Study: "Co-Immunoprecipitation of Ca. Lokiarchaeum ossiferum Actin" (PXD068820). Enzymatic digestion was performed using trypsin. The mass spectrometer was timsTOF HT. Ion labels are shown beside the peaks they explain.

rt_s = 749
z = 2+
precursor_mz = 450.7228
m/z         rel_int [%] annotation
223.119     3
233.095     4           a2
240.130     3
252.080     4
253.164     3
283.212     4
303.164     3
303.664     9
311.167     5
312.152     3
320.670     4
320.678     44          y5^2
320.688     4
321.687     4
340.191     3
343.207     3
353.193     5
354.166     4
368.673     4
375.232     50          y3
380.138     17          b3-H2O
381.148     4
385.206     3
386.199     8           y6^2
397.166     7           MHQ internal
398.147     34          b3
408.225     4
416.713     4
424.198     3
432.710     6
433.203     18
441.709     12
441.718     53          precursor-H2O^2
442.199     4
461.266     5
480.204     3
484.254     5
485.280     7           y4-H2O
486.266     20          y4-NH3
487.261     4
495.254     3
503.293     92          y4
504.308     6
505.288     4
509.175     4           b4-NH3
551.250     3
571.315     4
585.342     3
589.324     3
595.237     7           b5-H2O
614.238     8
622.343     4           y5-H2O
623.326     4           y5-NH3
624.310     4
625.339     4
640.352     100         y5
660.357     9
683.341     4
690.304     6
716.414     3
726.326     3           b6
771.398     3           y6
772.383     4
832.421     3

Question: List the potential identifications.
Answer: EMHQSIR
How sure: almost certain

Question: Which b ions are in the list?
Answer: b3 and b6.

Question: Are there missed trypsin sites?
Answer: None present.

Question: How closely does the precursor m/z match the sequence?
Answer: The error is +3.0 ppm, given a calculated m/z of 450.7214.

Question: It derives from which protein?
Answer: 2-aminoethylphosphonate--pyruvate transaminase (NEF87_002045, A0ABY6HQH5), residues 45 to 51.